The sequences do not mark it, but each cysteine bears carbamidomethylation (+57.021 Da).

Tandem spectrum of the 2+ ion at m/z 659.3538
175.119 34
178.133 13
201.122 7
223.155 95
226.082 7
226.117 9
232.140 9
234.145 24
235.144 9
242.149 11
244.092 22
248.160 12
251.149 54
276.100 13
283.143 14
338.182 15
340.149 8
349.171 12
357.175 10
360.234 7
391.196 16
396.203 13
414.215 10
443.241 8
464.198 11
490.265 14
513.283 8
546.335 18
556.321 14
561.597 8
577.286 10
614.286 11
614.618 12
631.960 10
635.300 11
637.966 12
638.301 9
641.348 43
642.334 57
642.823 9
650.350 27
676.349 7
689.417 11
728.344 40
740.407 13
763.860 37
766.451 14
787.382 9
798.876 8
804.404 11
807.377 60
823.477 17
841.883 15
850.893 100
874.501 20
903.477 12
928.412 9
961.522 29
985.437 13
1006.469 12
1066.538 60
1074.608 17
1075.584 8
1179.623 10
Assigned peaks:
| m/z | ion |
|---|---|
| 234.145 | y2 |
| 349.171 | y3 |
| 464.198 | y4 |
| 577.286 | y5 |
| 676.349 | y6 |
| 804.404 | y7 |
| 903.477 | y8 |
| 1066.538 | y9 |
| 1179.623 | y10 |
| 251.149 | b2 |
| 414.215 | b3 |
| 513.283 | b4 |
| 740.407 | b6 |
| 787.382 | y7-NH3 |
| 443.241 | y8-H2O 2+ |
| 396.203 | b3-H2O |
| 223.155 | a2 |
| 391.196 | internal YVQ |
| 490.265 | internal YVQV |
Best candidate: HIYVQVIDDSK selected as M+1
Confidence in the match: fairly high
Runners-up: n/a
Elemental formula: C59H93N15O19
Calculated monoisotopic mass: 1315.6772 Da
Explained intensity: 32%
Bonds covered: 9 of 10
Order not shown by the fragments: S10-K11
Likely co-fragmented peptide: QDLSGQVQTLTK, charge 2, m/z 659.35; its peaks: b2 244.092, y2 248.160, b3 357.175, y6 689.417, y8 874.501, y10 1074.608

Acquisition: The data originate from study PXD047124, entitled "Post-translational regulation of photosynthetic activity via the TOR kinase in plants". The sample analysed here came from Nicotiana benthamiana. The sample: material: leaf. Cleavage enzyme: trypsin. Precursors were fragmented using HCD; instrument: Q Exactive.